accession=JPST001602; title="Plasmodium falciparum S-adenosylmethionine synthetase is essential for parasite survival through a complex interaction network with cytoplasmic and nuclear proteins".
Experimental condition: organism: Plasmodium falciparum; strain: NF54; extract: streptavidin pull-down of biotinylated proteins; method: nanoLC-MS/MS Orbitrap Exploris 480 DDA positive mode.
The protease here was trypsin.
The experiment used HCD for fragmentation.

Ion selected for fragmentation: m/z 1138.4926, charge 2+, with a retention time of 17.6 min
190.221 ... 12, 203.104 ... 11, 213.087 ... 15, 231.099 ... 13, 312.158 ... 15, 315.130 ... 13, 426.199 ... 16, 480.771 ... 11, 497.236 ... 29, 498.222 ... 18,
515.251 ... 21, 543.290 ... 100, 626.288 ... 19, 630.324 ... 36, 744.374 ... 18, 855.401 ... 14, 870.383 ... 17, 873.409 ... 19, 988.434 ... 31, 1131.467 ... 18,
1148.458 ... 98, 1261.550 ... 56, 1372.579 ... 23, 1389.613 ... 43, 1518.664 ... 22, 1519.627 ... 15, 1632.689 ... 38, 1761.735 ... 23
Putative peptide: ETVNAENEQIC[Carbamidomethyl]DENSPNNAK (prob. 99%)
PTMs: carbamidomethylation on C11; Chemical formula: C89H142N28O40S; Monoisotopic mass: 2274.9659 Da; Precursor error: +2.1 ppm; Explained intensity: 90%; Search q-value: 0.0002; Observed mass: 2274.971 Da
Annotated peaks: a2 203.104 | b2-H2O 213.087 | b2 231.099 | b3-H2O 312.158 | int(NAE) 315.130 | b4-H2O 426.199 | b5-H2O 497.236 | b5-NH3 498.222 | b5 515.251 | y5 543.290 | b6-H2O 626.288 | y6 630.324 | y7 744.374 | y8-H2O 855.401 | y8 873.409 | y9 988.434 | y10 1148.458 | y11 1261.550 | y12-NH3 1372.579 | y12 1389.613 | y13 1518.664 | y14 1632.689 | y15 1761.735